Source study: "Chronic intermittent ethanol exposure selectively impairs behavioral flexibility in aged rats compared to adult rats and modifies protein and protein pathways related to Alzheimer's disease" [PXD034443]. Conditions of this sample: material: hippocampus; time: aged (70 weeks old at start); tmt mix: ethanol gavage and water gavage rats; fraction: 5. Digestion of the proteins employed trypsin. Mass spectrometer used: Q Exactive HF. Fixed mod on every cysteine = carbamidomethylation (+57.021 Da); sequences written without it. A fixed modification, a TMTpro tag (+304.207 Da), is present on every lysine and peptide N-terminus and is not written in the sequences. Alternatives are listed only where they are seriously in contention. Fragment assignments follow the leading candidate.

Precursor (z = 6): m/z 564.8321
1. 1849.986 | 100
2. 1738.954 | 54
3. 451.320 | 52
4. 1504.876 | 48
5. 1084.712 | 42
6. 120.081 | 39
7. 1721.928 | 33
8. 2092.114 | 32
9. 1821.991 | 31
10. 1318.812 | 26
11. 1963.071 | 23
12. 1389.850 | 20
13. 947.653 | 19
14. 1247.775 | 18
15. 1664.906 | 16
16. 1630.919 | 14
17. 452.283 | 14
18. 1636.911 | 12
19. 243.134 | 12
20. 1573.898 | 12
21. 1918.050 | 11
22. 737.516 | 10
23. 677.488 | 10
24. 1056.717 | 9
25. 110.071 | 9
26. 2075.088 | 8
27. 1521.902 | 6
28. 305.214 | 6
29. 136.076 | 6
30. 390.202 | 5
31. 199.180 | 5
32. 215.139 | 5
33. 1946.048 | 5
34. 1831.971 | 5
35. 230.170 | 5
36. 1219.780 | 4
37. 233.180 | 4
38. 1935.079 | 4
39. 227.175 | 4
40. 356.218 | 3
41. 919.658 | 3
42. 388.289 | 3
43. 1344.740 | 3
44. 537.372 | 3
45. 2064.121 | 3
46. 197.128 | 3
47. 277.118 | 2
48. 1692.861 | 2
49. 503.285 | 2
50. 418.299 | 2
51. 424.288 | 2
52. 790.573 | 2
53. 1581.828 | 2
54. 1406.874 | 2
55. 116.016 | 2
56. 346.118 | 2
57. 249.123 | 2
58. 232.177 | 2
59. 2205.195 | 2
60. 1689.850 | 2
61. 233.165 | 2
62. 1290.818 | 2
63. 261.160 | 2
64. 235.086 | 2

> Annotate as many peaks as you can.
451.320 → y1
677.488 → y3
790.573 → y4
737.516 → b1
947.653 → b3
1084.712 → b4
1247.775 → b5
1318.812 → b6
1389.850 → b7
1504.876 → b8
1664.906 → b9
1721.928 → b10
1849.986 → b11
1963.071 → b12
2092.114 → b13
2205.195 → b14
1831.971 → b11-H2O
1946.048 → b12-NH3
2075.088 → b13-NH3
919.658 → a3
1056.717 → a4
1219.780 → a5
1290.818 → a6
1636.911 → a9
1821.991 → a11
1935.079 → a12
2064.121 → a13
199.180 → internal IL-CO
215.139 → internal LE-CO
227.175 → internal IL
233.165 → internal FL-CO
243.134 → internal LE
249.123 → internal EF-CO
261.160 → internal FL
277.118 → internal EF
346.118 → internal CGQ
356.218 → internal LEI
390.202 → internal LEF
503.285 → internal ILEF
110.071 → immonium H
120.081 → immonium F
136.076 → immonium Y
305.214 → cleaved tag

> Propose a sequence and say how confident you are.
- KPLHYAADCGQLEILEFLLLK, secure